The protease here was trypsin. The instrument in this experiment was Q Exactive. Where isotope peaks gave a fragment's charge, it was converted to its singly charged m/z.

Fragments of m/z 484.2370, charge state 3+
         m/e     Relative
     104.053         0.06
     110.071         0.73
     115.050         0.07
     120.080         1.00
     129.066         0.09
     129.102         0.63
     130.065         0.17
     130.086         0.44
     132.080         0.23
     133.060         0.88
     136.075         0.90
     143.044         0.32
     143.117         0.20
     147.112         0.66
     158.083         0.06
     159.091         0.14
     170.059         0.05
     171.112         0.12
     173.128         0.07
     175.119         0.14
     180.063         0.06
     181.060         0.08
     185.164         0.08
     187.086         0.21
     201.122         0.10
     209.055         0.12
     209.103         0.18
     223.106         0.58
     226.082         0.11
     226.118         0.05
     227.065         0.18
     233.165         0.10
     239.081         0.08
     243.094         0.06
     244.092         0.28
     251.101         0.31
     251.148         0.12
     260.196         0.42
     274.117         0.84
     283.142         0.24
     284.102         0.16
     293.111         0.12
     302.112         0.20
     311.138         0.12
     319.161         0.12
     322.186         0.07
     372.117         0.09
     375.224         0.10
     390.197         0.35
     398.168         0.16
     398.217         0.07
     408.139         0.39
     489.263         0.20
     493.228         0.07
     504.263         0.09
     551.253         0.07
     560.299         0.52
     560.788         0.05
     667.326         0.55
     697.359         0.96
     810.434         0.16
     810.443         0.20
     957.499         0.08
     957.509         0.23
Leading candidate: DQSYFLHAVAGDK
Match probability: 99%
Chemical formula: C65H95N17O21
Calculated monoisotopic mass: 1449.6888 Da
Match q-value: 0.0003
Peaks accounted for:
H immonium 110.071
F immonium 120.080
internal AG 129.066
y_1-H2O 129.102
y_1-NH3 130.086
Y immonium 136.075
internal AV-CO 143.117
y_1 147.112
internal AV 171.112
y_4-NH3²⁺ 187.086
internal HA 209.103
internal SY-CO 223.106
b_2-H2O 226.082
b_2-NH3 227.065
b_2 244.092
internal SY 251.101
internal LH 251.148
internal YF-CO 283.142
internal YF 311.138
y_3 319.161
internal LHA 322.186
y_4 390.197
internal SYF 398.168
internal FLH 398.217
y_5 489.263
y_6 560.299
y_10²⁺ 560.788
y_7 697.359
y_8 810.443
y_9 957.509